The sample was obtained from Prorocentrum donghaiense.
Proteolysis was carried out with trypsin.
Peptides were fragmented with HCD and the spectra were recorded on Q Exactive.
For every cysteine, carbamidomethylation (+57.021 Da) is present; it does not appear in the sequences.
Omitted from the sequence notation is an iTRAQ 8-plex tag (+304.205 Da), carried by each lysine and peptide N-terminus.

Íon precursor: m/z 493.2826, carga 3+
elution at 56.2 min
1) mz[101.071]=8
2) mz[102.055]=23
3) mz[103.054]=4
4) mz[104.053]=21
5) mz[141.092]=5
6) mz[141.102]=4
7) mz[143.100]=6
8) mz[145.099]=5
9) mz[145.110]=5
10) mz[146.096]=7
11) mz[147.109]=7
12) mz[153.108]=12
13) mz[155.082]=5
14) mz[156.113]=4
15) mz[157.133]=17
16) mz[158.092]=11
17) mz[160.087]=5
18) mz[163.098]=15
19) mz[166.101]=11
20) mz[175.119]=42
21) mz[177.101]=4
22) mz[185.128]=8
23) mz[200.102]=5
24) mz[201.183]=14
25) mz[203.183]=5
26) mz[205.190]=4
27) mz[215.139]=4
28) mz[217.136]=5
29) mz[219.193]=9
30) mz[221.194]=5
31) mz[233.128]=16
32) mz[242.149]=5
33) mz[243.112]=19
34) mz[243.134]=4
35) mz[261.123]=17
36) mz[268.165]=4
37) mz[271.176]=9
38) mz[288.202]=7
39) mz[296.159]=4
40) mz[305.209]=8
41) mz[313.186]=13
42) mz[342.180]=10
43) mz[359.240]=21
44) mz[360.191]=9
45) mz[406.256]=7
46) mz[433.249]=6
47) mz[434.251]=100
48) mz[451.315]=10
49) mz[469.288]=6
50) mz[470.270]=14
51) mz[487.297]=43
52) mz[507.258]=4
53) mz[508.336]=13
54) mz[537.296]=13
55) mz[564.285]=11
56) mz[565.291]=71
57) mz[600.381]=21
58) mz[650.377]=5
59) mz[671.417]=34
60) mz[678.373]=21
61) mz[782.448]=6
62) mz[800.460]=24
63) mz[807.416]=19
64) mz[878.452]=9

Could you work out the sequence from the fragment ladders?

Neutral mass 1476.826 Da (precursor m/z 493.2826, 3+).

y series (read from the C-terminus; start 19.018, water plus a proton):
y1 175.119: +156.101 = R
y2 288.202: +113.083 = L/I
y3 359.240: +71.038 = A
y4 487.297: +128.057 = Q
y5 600.381: +113.084 = L/I
y6 671.417: +71.036 = A
y7 800.460: +129.043 = E
MH+ - last y ion: 677.37 = a stretch of undetermined residues

We read the b series from the N-terminus, starting from a proton (1.007):
b1 434.251: +433.244 = E with the terminal +304.21
b2 565.291: +131.040 = M
b3 678.373: +113.082 = L/I
b4 807.416: +129.043 = E
b5 878.452: +71.036 = A

The peptide assignment is EMLEAIQALR, for which the calculated mass is 1476.828 Da. Note that the steps do not separate L from I.

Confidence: 99%
Marked peaks: [(101.071, "imm Q"), (102.055, "imm E"), (104.053, "imm M"), (157.133, "internal AI-CO"), (158.092, "y1-NH3"), (175.119, "y1"), (185.128, "internal AI"), (200.102, "internal QA"), (215.139, "internal LE-CO"), (242.149, "internal IQ"), (243.134, "internal LE"), (271.176, "y2-NH3"), (288.202, "y2"), (305.209, "tag ion"), (313.186, "internal AIQ"), (359.240, "y3"), (406.256, "a1"), (434.251, "b1"), (469.288, "y4-H2O"), (470.270, "y4-NH3"), (487.297, "y4"), (537.296, "a2"), (565.291, "b2"), (600.381, "y5"), (650.377, "a3"), (671.417, "y6"), (678.373, "b3"), (782.448, "y7-H2O"), (800.460, "y7"), (807.416, "b4"), (878.452, "b5")]